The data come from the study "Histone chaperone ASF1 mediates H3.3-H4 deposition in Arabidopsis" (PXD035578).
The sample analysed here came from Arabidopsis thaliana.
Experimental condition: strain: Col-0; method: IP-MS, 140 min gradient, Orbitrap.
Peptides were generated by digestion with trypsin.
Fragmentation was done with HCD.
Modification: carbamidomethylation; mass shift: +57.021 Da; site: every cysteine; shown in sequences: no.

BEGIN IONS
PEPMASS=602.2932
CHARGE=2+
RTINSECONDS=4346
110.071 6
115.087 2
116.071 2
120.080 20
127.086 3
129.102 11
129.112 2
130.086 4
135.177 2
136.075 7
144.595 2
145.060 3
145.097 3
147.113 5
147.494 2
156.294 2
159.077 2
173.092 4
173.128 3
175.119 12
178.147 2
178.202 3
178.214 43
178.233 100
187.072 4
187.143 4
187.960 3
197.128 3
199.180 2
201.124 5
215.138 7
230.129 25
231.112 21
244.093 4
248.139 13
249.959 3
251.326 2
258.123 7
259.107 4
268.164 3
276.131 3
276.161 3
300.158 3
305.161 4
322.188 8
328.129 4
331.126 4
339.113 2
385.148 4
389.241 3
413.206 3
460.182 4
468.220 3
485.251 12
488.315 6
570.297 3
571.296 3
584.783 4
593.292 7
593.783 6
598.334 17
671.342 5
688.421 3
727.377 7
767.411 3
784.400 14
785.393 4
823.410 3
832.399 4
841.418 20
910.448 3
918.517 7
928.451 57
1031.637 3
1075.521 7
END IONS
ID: QFSGGELYFR (prob. 99%)
Modifications: none
Formula: C56H78N14O16
Matched intensity: 42%
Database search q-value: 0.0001
Stretches of unproven order: none
Fragment ions:
| m/z | ion |
|---|---|
| 120.080 | F immonium |
| 136.075 | Y immonium |
| 175.119 | y1 |
| 244.093 | internal-GGE |
| 248.139 | a2 |
| 258.123 | b2-H2O |
| 259.107 | b2-NH3 |
| 276.131 | b2 |
| 300.158 | internal-GEL |
| 305.161 | y2-NH3 |
| 322.188 | y2 |
| 331.126 | internal-SGGE |
| 460.182 | b5-NH3 |
| 468.220 | y3-NH3 |
| 485.251 | y3 |
| 593.292 | precursor-H2O^2 |
| 593.783 | precursor-NH3^2 |
| 598.334 | y4 |
| 727.377 | y5 |
| 784.400 | y6 |
| 823.410 | y7-H2O |
| 841.418 | y7 |
| 910.448 | y8-H2O |
| 928.451 | y8 |
| 1075.521 | y9 |